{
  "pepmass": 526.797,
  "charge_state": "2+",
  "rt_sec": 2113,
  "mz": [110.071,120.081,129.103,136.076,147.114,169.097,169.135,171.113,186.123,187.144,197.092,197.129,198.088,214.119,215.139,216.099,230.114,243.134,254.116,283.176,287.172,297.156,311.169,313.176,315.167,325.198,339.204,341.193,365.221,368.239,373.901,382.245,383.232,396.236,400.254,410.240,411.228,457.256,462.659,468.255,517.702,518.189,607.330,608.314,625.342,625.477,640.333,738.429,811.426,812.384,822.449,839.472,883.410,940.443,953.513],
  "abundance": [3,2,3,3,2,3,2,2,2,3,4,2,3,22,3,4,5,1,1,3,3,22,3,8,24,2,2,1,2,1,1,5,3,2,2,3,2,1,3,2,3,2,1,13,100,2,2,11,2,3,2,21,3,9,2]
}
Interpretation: VNTLPARAPN, probability 0.99
Mods: none
Intensity explained: 80%
Bonds covered: 6 of 9
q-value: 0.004
Taxon: Ramazzottius varieornatus
Observed mass: 1051.579 Da
Termini: one end was not made by the enzyme
Stretches of unproven order: P5-A6, R7-A8, P9-N10
Peak assignments:
169.10	internal PA
186.12	a2
187.14	internal TL-CO
197.09	b2-NH3
197.13	internal TL-H2O
198.09	internal NT-H2O
214.12	b2
215.14	internal TL
216.10	internal NT
230.11	y2
287.17	a3
297.16	b3-H2O
313.18	y6++
315.17	b3
325.20	internal PAR
383.23	internal TLPA
396.24	internal PARA
410.24	b4-H2O
411.23	b4-NH3
457.26	y4
468.26	y9-H2O++
608.31	y6-NH3
625.34	y6
738.43	y7
822.45	y8-NH3
839.47	y8
953.51	y9

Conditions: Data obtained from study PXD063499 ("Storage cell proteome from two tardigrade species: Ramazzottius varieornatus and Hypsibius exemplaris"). Species in the dataset: Ramazzottius varieornatus and Hypsibius exemplaris. Conditions of this sample: material: storage cells; treatment: starved 48 h. Peptides were generated by digestion with trypsin. Setup: Orbitrap Exploris 480, HCD.